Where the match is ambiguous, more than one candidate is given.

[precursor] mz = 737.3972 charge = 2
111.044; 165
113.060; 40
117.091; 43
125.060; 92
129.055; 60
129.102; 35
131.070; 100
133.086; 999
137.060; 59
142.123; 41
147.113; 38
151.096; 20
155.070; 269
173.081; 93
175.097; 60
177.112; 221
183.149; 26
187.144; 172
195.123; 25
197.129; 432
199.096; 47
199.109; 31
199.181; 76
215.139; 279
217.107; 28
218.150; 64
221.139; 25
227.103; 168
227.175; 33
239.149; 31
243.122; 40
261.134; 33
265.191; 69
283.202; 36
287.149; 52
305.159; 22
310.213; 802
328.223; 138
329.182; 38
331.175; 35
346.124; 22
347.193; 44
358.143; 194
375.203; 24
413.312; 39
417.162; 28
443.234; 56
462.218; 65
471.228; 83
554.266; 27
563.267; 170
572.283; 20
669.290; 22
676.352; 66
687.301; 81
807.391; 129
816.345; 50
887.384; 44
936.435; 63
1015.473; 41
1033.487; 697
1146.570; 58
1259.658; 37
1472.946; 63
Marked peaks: 147.113 (y1 +K); 218.150 (y2 +A); 347.193 (y3 +E); 462.218 (y4 +D); 563.267 (y5 +T); 676.352 (y6 +I); 807.391 (y7 +M); 936.435 (y8 +E); 1033.487 (y9 +P); 1146.570 (y10 +L); 1259.658 (y11 +L); 215.139 (b2 +IT); 328.223 (b3 +L); 129.102 (y1-H2O); 329.182 (y3-H2O); 1015.473 (y9-H2O); 197.129 (b2-H2O); 310.213 (b3-H2O); 187.144 (a2); 199.109 (PE-CO internal); 199.181 (LL-CO internal); 227.103 (PE internal); 227.175 (LL internal); 346.124 (TDE internal); 358.143 (PEM internal); 417.162 (TDEA internal); 471.228 (LPEM internal); 687.301 (PEMITD internal)
Candidate: ITLLPEMITDEAK (99%)
Molecular formula: C65H112N14O22S; Calculated mass: 1472.7796 Da; Precursor error: +0.1 ppm; Intensity explained: 57%; Bond coverage: 11 of 12; Measured neutral mass: 1472.780 Da

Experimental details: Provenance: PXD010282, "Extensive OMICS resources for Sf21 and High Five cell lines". Species listed for the study: Spodoptera frugiperda and Trichoplusia ni. Experimental condition: strain: Sf21; material: cells; extract: tryptic peptides, high pH reversed-phase prefractionated; method: MaxQuant Andromeda peak list, HCD FTMS. Proteins were subjected to digestion with trypsin. Where isotope peaks gave a fragment's charge, it was converted to its singly charged m/z.